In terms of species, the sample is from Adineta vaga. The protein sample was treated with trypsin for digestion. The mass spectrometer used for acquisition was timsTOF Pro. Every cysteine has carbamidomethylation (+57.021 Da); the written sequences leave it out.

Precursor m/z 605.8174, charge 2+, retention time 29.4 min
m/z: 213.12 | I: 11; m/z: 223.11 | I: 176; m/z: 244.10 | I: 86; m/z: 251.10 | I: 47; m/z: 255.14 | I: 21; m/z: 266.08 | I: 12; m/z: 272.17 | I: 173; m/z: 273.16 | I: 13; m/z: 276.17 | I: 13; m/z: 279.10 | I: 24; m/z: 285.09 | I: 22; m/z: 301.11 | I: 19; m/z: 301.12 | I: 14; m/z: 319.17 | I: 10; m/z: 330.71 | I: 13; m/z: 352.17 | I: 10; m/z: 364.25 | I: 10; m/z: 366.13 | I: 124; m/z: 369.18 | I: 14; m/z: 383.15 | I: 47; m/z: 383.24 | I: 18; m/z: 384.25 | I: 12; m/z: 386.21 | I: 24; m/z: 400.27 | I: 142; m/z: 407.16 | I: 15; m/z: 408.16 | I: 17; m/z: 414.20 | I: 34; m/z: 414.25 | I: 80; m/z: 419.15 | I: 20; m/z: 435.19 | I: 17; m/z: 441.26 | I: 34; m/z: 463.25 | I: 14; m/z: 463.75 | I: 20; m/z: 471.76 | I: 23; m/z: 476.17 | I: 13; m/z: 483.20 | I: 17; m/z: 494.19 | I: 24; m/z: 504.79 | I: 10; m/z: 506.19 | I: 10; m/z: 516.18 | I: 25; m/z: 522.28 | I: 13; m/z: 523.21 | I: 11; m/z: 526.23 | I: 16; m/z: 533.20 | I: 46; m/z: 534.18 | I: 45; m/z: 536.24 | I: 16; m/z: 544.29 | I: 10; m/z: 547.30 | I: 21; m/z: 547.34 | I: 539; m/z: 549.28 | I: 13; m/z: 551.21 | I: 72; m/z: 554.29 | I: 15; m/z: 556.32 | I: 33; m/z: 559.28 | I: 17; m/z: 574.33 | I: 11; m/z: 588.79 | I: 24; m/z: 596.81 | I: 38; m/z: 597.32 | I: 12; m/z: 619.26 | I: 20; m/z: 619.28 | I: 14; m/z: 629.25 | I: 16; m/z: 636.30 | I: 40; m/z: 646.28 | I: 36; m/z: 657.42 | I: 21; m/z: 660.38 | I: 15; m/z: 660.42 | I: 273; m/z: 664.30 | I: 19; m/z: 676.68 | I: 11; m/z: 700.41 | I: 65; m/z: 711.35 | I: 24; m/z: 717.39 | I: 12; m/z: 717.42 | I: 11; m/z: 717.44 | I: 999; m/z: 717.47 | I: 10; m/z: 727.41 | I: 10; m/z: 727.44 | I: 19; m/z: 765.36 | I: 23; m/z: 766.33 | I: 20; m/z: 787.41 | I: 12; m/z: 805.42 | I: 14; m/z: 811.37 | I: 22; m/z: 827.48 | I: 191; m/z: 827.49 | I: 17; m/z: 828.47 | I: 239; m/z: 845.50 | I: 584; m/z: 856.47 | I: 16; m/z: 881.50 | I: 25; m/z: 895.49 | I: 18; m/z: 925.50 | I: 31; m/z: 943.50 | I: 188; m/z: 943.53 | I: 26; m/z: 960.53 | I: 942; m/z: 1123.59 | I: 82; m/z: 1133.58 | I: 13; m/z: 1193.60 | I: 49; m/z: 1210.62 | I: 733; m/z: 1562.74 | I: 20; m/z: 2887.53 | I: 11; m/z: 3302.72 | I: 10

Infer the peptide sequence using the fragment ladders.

The precursor is at m/z 605.8174, its charge is 2+, and its neutral mass is 1209.620 Da.

y ladder as read from the C-terminus, with water plus a proton (19.018) as the base:
y2 272.17: +253.15 = possibly P + R
y3 400.27: +128.10 = K
y4 547.34: +147.07 = F
y5 660.42: +113.08 = L/I
y6 717.44: +57.02 = G
y7 845.50: +128.06 = Q
y8 960.53: +115.03 = D
y9 1123.59: +163.06 = Y
Last y ion to MH+: 87.04 = S

b ladder, read from the N-terminal end, beginning with a proton (1.007):
b2 251.10: +250.09 = possibly S + Y
b3 366.13: +115.03 = D
b4 494.19: +128.06 = Q
b5 551.21: +57.02 = G
b6 664.30: +113.09 = L/I
b7 811.37: +147.07 = F
Gap from the last b ion to MH+ - H2O: 381.25 = a stretch that the mass alone does not identify

Together the steps give SYDQGLFK[253.15 Da], with each open stretch written as its mass. L is written for L/I.

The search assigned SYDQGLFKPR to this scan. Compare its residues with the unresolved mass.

The gap of 253.15 is PR, calculated 253.154.
Its calculated mass is 1209.614 Da, and the precursor gives 1209.620.

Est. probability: 0.99
Peak assignments:
223.11,a(2)+
251.10,b(2)+
255.14,y(2)-NH3+
272.17,y(2)+
276.17,int FK
279.10,int YD
301.11,int DQG
330.71,y(5)++
366.13,b(3)+
383.24,y(3)-NH3+
400.27,y(3)+
414.20,int DQGL
471.76,y(8)-H2O++
494.19,b(4)+
533.20,b(5)-H2O+
534.18,b(5)-NH3+
547.34,y(4)+
551.21,b(5)+
596.81,precursor-H2O++
636.30,a(6)+
646.28,b(6)-H2O+
660.42,y(5)+
664.30,b(6)+
700.41,y(6)-NH3+
717.44,y(6)+
811.37,b(7)+
828.47,y(7)-NH3+
845.50,y(7)+
943.50,y(8)-NH3+
960.53,y(8)+
1123.59,y(9)+
1210.62,precursor+